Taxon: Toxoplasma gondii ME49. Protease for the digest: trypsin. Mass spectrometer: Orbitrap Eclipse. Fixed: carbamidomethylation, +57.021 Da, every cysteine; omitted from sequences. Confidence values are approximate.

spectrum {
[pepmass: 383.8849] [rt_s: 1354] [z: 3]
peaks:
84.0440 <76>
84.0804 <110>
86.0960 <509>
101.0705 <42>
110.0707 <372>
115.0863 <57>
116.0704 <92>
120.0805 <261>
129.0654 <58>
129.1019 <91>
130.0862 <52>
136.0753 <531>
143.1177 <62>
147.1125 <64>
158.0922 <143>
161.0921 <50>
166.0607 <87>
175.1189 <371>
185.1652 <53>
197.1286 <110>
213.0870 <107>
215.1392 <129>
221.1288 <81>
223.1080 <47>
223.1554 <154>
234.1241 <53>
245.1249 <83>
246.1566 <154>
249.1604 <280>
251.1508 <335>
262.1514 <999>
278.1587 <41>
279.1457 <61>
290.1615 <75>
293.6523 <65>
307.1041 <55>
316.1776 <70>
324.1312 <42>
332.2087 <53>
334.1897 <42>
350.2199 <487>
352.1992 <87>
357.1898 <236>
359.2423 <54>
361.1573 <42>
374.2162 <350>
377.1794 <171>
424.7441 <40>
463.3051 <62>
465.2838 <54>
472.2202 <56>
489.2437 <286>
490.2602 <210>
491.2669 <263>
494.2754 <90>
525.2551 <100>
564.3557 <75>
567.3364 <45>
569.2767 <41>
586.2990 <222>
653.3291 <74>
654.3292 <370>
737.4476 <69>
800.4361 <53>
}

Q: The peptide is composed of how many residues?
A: Peptide length = 10 residues.

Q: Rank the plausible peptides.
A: VIHITPDQAR, 99%

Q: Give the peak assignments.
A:
mz,ion
84.0440,Q-NH3 immonium
86.0960,L/I immonium
101.0705,Q immonium
110.0707,H immonium
158.0922,y1-NH3
175.1189,y1
185.1652,a2
245.1249,y4²⁺
246.1566,y2
293.6523,y5²⁺
332.2087,b3-H2O
334.1897,internal HIT-H2O
350.2199,b3
352.1992,internal HIT
357.1898,y3-NH3
374.2162,y3
463.3051,b4
465.2838,internal IHIT
472.2202,y4-NH3
489.2437,y4
564.3557,b5
569.2767,y5-NH3
586.2990,y5
800.4361,y7

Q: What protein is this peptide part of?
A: Eukaryotic peptide chain release factor subunit 1 (TGME49_304710, A0A125YSN1), residues 726 to 735.

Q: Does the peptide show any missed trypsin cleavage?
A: No missed sites.